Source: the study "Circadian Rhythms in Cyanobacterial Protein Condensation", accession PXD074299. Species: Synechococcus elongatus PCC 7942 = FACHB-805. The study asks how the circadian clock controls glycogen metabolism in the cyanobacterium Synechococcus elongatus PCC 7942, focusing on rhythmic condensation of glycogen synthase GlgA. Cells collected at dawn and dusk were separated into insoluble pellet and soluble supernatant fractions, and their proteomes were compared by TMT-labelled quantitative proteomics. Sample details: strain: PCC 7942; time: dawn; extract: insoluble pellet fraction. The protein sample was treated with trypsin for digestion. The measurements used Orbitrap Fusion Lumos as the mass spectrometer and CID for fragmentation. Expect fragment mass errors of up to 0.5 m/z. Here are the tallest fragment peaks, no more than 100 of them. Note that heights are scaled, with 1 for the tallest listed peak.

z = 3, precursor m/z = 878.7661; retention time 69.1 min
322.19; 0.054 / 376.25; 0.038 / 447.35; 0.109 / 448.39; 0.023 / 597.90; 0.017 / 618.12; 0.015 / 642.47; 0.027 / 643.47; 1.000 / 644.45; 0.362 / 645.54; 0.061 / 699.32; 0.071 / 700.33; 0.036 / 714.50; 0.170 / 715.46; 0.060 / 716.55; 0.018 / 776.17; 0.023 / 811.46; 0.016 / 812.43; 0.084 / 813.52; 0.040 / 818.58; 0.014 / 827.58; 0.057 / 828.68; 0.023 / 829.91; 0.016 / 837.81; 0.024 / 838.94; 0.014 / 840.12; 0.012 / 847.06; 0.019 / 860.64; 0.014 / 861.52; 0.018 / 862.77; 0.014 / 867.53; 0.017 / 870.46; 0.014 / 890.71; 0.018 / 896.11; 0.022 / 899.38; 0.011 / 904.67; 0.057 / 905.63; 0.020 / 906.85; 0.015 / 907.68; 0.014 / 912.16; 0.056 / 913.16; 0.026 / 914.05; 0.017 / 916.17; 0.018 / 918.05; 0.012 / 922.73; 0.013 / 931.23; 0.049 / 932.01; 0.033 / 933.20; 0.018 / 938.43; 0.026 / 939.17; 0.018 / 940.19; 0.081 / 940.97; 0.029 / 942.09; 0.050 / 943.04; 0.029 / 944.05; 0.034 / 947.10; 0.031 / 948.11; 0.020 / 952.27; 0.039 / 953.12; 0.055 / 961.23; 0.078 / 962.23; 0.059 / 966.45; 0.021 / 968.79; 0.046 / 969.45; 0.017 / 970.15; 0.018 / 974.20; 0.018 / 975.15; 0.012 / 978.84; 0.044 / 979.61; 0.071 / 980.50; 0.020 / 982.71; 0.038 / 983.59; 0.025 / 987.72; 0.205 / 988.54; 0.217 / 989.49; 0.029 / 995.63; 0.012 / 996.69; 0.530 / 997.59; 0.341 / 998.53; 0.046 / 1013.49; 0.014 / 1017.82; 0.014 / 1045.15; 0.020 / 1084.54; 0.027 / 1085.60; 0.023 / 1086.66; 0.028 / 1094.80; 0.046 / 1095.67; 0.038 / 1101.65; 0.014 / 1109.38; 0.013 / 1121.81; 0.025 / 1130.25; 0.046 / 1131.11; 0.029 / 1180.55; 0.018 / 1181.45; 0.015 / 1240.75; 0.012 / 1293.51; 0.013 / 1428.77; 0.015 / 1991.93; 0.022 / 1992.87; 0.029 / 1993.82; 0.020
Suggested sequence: HEDFAVISNASC[Carbamidomethyl]TTNC[Carbamidomethyl]LAPVAK[TMT6plex]
Match confidence: confident, 99%
Other possibilities: nothing close
Mods: carbamidomethylation on C12, carbamidomethylation on C16 and a TMT 6/10/11-plex tag on K22
Elemental formula: C109[13C]4H181N30[15N]O37S2
Error: -0.6 ppm
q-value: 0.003
Residues the ladder does not order: H1-V6, S8-A10, S11-C16, P19-V20
Fragment ions:
| m/z | ion |
|---|---|
| 376.25 | y1 |
| 447.35 | y2 |
| 643.47 | y4 |
| 322.19 | y4++ |
| 714.50 | y5 |
| 827.58 | y6 |
| 776.17 | y12++ |
| 912.16 | y15++ |
| 968.79 | y16++ |
| 699.32 | b6 |
| 812.43 | b7 |
| 1084.54 | b10 |
| 904.67 | b16++ |
| 961.23 | b17++ |
| 1991.93 | b18 |
| 996.69 | b18++ |
| 1094.80 | b20++ |
| 1130.25 | b21++ |
| 987.72 | y7 or b18-H2O++ |
| 448.39 | y2 M+1 |
| 644.45 | y4 M+1 |
| 700.33 | b6 M+1 |
| 715.46 | y5 M+1 |
| 813.52 | b7 M+1 |
| 828.68 | y6 M+1 |
| 1992.87 | b18 M+1 |